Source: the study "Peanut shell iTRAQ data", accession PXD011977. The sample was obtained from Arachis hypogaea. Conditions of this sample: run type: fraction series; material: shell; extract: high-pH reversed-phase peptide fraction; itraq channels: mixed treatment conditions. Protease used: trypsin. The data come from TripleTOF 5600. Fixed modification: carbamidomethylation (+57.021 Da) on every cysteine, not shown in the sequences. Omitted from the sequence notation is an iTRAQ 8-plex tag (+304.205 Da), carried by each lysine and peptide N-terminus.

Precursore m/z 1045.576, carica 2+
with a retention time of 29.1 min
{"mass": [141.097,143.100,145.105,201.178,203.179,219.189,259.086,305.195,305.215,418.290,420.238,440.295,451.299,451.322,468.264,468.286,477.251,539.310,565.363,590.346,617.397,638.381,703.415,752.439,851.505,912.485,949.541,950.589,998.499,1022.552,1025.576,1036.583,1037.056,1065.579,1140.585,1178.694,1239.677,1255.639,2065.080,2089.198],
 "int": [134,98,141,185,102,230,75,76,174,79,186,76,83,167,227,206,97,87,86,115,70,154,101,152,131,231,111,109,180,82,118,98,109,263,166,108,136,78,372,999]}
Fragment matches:
mz,ion
451.322,y1+ +K
565.363,y2+ +N
912.485,y5+ +SME
1025.576,y6+ +I
1140.585,y7+ +D
1239.677,y8+ +V
468.286,b1+ +Y
539.310,b2+ +A
638.381,b3+ +V
752.439,b4+ +N
851.505,b5+ +V
950.589,b6+ +V
1065.579,b7+ +D
1178.694,b8+ +I
1036.583,precursor-H2O++
1037.056,precursor-NH3++
305.215,whole tag
Match: YAVNVVDISMENK
Est. probability: 99%
PTMs: only the fixed ones
Calculated mass: 2089.1339 Da
Cleavages seen: 10 of 12
Measured neutral mass: 2089.137 Da
Residues whose order the peaks leave open: S9-E11